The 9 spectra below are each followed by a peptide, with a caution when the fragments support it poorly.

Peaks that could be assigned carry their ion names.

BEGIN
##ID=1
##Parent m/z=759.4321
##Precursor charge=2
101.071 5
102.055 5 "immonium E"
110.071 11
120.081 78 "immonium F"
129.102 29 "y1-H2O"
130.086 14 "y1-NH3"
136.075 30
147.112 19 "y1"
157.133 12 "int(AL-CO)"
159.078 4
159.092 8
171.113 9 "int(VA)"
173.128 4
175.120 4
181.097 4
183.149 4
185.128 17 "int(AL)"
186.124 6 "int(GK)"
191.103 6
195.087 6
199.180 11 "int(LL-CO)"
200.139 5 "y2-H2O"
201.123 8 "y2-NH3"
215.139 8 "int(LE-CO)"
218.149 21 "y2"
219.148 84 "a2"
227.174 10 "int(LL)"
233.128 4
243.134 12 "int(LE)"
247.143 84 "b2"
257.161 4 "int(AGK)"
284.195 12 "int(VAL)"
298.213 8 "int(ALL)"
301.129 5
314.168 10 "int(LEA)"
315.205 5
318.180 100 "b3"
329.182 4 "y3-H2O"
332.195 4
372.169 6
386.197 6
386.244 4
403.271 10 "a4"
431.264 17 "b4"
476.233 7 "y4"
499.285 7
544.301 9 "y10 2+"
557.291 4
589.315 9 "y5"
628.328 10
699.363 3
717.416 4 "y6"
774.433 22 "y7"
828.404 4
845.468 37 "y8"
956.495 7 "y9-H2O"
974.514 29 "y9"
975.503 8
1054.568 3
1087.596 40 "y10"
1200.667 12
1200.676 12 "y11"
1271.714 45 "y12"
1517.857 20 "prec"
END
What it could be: {"FVALLEAGKLEEAK": 0.99}

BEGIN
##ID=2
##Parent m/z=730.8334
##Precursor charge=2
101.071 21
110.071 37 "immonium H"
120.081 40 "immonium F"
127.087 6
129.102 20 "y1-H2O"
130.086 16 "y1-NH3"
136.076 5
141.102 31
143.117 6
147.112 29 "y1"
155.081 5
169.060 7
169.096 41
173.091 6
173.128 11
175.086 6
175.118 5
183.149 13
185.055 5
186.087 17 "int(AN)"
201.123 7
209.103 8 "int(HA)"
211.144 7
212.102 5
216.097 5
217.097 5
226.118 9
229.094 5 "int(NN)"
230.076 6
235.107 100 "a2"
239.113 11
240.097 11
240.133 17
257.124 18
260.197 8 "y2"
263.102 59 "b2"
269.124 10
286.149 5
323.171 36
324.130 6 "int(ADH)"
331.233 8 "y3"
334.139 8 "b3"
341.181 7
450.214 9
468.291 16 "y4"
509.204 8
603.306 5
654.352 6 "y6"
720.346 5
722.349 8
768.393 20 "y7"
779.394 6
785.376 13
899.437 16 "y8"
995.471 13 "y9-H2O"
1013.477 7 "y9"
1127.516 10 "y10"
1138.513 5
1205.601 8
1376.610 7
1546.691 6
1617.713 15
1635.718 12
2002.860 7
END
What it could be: {"DFANNMNADHAIK": 0.99}

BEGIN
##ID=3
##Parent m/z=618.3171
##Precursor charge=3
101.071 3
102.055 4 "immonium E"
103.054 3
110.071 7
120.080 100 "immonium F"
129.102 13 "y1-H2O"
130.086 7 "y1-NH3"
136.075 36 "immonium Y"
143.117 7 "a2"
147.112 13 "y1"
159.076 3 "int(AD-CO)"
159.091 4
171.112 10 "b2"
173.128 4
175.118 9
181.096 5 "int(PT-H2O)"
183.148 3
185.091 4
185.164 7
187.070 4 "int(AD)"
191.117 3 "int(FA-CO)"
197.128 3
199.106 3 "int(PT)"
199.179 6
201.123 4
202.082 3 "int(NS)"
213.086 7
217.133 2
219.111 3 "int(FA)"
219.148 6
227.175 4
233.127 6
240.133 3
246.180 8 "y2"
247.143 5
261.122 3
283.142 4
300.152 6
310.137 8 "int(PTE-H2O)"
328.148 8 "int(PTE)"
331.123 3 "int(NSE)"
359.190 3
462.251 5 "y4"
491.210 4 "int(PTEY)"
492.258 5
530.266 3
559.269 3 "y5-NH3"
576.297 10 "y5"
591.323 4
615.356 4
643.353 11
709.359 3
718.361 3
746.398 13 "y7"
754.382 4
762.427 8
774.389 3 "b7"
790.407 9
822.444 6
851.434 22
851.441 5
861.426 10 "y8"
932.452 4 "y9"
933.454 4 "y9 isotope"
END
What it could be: {"IGIPTEYFADGLNSEVK": 0.99}

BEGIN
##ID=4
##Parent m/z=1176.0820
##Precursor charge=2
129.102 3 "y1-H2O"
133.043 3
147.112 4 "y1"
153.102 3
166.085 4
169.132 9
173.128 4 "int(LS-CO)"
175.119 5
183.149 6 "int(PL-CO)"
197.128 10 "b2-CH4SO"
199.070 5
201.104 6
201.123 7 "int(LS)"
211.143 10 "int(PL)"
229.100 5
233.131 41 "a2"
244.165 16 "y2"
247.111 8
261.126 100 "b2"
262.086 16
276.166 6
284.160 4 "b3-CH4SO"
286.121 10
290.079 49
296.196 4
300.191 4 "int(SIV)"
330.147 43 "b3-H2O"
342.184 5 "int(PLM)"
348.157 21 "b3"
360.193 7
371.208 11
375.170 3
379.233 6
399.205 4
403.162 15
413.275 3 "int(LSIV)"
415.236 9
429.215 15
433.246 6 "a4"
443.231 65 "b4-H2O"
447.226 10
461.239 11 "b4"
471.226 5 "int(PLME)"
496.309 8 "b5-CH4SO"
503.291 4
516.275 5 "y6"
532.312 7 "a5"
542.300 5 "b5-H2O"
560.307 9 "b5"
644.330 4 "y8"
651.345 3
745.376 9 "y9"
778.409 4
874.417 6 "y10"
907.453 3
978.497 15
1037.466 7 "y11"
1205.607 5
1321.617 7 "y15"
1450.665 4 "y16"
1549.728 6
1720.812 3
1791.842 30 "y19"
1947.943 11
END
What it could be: {"M(ox)LSIVPLMEGGGLYETGAGGSAPK": 0.99}

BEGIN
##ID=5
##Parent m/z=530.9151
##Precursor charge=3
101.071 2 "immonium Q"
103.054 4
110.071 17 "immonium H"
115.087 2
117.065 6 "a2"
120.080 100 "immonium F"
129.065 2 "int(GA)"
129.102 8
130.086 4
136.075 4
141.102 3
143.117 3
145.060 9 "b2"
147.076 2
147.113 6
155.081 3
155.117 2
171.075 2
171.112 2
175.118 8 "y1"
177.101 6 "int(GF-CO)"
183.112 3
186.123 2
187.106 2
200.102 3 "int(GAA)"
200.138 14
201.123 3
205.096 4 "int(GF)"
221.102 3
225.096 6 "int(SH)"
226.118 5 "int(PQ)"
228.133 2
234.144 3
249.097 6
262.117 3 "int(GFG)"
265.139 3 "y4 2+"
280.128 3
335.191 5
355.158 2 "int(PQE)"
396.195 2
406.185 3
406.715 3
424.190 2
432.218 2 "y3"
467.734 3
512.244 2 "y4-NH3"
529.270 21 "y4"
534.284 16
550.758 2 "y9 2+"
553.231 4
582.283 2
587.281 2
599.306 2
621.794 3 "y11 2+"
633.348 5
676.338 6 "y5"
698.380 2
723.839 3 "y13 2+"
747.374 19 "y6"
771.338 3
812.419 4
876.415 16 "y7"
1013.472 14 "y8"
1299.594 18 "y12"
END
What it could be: {"SGFGAASHEAFPQER": 0.99}

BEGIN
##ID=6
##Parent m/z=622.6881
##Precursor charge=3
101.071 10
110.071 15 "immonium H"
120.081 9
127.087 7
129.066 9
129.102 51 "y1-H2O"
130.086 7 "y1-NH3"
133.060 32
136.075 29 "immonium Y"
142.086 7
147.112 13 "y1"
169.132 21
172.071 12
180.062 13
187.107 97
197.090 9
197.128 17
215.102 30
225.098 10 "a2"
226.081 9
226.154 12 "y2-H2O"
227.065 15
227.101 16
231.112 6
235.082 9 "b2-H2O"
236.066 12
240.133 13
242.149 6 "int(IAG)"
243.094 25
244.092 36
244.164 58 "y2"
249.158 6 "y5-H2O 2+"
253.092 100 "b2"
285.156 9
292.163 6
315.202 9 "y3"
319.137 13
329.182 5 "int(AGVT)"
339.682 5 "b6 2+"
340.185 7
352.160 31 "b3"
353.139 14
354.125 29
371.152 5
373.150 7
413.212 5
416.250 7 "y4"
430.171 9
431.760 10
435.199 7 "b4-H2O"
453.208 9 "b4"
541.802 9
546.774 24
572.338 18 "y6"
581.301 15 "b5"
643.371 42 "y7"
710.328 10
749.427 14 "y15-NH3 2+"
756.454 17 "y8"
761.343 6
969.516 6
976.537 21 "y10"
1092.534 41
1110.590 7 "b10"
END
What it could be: {"DHVTKPVIGYIAGVTAPK": 0.99}

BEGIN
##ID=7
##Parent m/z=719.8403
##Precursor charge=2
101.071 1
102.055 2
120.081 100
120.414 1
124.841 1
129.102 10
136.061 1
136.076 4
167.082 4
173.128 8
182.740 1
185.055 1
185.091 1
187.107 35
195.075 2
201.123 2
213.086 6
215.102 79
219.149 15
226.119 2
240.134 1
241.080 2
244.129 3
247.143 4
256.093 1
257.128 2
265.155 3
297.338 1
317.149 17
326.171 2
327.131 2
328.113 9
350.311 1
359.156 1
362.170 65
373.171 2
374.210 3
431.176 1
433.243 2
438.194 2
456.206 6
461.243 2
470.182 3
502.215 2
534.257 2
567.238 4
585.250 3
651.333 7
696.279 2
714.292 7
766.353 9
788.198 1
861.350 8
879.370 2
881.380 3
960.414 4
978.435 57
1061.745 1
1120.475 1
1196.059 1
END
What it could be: unknown

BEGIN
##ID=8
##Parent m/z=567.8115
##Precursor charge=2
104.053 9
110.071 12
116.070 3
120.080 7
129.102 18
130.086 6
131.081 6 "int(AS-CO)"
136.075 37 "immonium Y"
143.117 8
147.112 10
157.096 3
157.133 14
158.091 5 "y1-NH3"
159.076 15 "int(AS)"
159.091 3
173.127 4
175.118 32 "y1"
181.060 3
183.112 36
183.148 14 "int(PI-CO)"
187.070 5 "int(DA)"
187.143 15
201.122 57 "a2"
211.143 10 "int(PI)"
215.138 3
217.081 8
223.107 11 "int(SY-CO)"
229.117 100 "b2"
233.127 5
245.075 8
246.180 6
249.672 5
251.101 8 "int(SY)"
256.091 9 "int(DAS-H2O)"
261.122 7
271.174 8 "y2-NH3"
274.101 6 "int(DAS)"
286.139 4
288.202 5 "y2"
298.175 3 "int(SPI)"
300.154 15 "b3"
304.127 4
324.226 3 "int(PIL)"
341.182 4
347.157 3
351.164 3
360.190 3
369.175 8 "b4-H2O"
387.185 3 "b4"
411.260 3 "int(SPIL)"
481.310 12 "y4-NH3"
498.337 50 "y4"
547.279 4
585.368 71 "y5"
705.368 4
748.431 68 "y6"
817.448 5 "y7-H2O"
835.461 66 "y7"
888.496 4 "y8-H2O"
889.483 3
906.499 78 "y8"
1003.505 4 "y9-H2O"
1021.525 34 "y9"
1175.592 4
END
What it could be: {"LDASYSPILR": 0.99}

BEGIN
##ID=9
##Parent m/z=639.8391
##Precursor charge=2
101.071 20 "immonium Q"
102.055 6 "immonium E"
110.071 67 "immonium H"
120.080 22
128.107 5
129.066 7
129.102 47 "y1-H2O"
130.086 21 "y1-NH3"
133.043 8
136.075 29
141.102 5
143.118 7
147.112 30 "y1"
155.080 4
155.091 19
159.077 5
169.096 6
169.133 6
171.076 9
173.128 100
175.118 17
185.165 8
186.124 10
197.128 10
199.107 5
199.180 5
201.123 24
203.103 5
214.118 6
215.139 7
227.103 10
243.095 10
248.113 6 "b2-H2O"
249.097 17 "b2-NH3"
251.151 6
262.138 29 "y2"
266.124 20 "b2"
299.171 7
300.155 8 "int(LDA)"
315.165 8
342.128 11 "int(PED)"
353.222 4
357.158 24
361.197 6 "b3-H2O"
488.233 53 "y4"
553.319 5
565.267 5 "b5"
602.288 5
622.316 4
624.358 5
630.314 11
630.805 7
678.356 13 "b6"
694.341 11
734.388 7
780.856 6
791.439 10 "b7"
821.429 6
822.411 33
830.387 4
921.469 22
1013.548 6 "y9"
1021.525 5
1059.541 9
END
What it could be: {"HQLDALIPEDK": 0.90}

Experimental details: Enzymatic digestion was performed using trypsin. Analysis was carried out on Q Exactive. Charge deconvolution was applied to those fragments whose charge was readable.